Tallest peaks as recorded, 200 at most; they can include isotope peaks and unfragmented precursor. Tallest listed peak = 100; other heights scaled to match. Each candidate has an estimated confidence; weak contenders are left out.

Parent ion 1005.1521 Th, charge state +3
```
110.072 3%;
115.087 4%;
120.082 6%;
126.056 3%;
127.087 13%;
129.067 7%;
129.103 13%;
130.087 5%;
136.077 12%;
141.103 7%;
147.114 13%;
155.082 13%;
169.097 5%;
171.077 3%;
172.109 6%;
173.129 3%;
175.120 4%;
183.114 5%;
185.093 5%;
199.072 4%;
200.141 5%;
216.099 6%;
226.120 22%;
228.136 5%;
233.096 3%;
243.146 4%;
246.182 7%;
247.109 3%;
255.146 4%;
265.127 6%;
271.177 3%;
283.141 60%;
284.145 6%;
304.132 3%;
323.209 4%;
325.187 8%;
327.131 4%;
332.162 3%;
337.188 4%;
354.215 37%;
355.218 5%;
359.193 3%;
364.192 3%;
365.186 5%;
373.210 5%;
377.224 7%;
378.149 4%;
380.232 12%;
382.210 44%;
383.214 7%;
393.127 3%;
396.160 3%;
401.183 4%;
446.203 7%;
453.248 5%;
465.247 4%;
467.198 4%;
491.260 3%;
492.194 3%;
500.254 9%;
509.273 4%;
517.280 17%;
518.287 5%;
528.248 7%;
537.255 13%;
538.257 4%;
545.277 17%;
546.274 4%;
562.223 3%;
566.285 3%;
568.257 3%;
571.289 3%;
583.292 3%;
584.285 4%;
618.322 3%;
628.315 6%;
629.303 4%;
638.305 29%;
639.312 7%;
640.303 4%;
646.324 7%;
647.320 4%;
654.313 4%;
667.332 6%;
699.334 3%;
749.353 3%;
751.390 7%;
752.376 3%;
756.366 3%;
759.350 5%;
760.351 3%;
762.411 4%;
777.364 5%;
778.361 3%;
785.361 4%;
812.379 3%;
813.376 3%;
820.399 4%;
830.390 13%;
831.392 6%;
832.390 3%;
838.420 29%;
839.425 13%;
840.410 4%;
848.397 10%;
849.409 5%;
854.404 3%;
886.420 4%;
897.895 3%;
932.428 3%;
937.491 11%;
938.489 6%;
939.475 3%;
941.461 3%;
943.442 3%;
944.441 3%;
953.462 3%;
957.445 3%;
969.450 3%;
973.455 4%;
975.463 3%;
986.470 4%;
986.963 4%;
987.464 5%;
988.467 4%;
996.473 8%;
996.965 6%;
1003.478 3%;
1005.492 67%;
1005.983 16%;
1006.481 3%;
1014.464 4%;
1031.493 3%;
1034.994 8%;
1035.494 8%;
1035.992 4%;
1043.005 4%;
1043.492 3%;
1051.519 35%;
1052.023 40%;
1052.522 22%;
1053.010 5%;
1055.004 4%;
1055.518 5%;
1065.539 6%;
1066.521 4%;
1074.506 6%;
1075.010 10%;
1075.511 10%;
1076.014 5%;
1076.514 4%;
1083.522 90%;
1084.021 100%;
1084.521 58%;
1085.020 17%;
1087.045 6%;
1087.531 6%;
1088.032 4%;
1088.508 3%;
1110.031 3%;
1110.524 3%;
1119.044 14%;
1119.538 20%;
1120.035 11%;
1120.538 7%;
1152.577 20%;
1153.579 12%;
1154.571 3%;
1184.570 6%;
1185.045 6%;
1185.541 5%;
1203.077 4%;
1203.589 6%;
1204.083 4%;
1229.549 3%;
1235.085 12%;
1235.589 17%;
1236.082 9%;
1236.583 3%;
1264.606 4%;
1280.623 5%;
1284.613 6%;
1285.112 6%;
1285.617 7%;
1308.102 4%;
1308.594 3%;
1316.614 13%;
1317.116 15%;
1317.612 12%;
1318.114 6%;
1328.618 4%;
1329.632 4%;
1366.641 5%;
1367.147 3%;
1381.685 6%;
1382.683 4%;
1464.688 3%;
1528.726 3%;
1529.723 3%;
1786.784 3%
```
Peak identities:
| m/z | ion |
|---|---|
| 147.11 | y1 +K |
| 246.18 | y2 +V |
| 377.22 | y3 +M |
| 537.26 | y4 +C(cam) |
| 638.31 | y5 +T |
| 751.39 | y6 +I |
| 838.42 | y7 +S |
| 937.49 | y8 +V |
| 1065.54 | y9 +Q |
| 1152.58 | y10 +S |
| 1381.69 | y12 +TQ |
| 1528.73 | y13 +M(ox) |
| 986.47 | y16++ +K(cam)EE |
| 1034.99 | y17++ +P |
| 1083.52 | y18++ +P |
| 1119.04 | y19++ +A |
| 1184.57 | y20++ +M |
| 1235.09 | y21++ +T |
| 1316.61 | y22++ +Y |
| 155.08 | b2 +GP |
| 283.14 | b3 +Q |
| 382.21 | b4 +V |
| 545.28 | b5 +Y |
| 646.32 | b6 +T |
| 777.36 | b7 +M |
| 848.40 | b8 +A |
| 1088.51 | b19++ |
| 129.10 | y1-H2O |
| 130.09 | y1-NH3 |
| 1051.52 | y18-CH4SO++ |
| 1074.51 | y18-H2O++ |
| 1075.01 | y18-NH3++ |
| 1087.05 | y19-CH4SO++ |
| 1110.03 | y19-H2O++ |
| 1284.61 | y22-CH4SO++ |
| 1308.10 | y22-NH3++ |
| 265.13 | b3-H2O |
| 365.19 | b4-NH3 |
| 528.25 | b5-NH3 |
| 628.32 | b6-H2O |
| 629.30 | b6-NH3 |
| 759.35 | b7-H2O |
| 830.39 | b8-H2O |
| 127.09 | a2 |
| 255.15 | a3 |
| 354.22 | a4 |
| 517.28 | a5 |
| 141.10 | int(AP-CO) |
| 169.10 | int(AP) |
| 200.14 | int(QV-CO) |
| 216.10 | int(QS) |
| 226.12 | int(PQ) |
| 228.14 | int(QV) |
| 233.10 | int(TM) |
| 304.13 | int(TMA) |
| 325.19 | int(PQV) |
| 364.19 | int(VYT) |
| 378.15 | int(YTM-H2O) |
| 380.23 | int(PPK(cam)) |
| 393.13 | int(TC(cam)M) |
| 396.16 | int(YTM) |
| 467.20 | int(YTMA) |
| 492.19 | int(TC(cam)MV) |
| 509.27 | int(PPK(cam)E) |
| 136.08 | immonium Y |
| 284.15 | b3 iso1 |
| 355.22 | a4 iso1 |
| 383.21 | b4 iso1 |
| 518.29 | a5 iso1 |
| 538.26 | y4 iso1 |
| 639.31 | y5 iso1 |
| 760.35 | b7-H2O iso1 |
| 778.36 | b7 iso1 |
| 831.39 | b8-H2O iso1 |
| 832.39 | b8-H2O iso2 |
| 839.43 | y7 iso1 |
| 938.49 | y8 iso1 |
| 1035.49 | y17++ iso1 |
| 1035.99 | y17++ iso2 |
| 1052.02 | y18-CH4SO++ iso1 |
| 1052.52 | y18-CH4SO++ iso2 |
| 1075.51 | y18-NH3++ iso1 |
| 1076.01 | y18-NH3++ iso2 |
| 1076.51 | y18-NH3++ iso3 |
| 1084.02 | y18++ iso1 |
| 1084.52 | y18++ iso2 |
| 1085.02 | y18++ iso3 |
| 1110.52 | y19-H2O++ iso1 |
| 1119.54 | y19++ iso1 |
| 1120.04 | y19++ iso2 |
| 1120.54 | y19++ iso3 |
| 1153.58 | y10 iso1 |
| 1235.59 | y21++ iso1 |
| 1236.08 | y21++ iso2 |
| 1236.58 | y21++ iso3 |
| 1285.11 | y22-CH4SO++ iso1 |
| 1285.62 | y22-CH4SO++ iso2 |
| 1308.59 | y22-NH3++ iso1 |
| 1317.12 | y22++ iso1 |
| 1317.61 | y22++ iso2 |
| 1318.11 | y22++ iso3 |
| 1382.68 | y12 iso1 |
| 1529.72 | y13 iso1 |
First choice: GPQVYTMAPPK(cam)EEM(ox)TQSQVSITC(cam)MVK
Chance of being right: 55%
Alternatives: GPQVYTMAPPKE(cam)EM(ox)TQSQVSITC(cam)MVK (10%); GPQVYTMAPPKEE(cam)M(ox)TQSQVSITC(cam)MVK (10%)
Too few site-determining ions to place the modification firmly.
Precursor neutral mass: 3012.434 Da

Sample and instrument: Source organism: Homo sapiens. Digestion enzyme: trypsin. The fragmentation method was HCD, and the measurements were made on Q Exactive.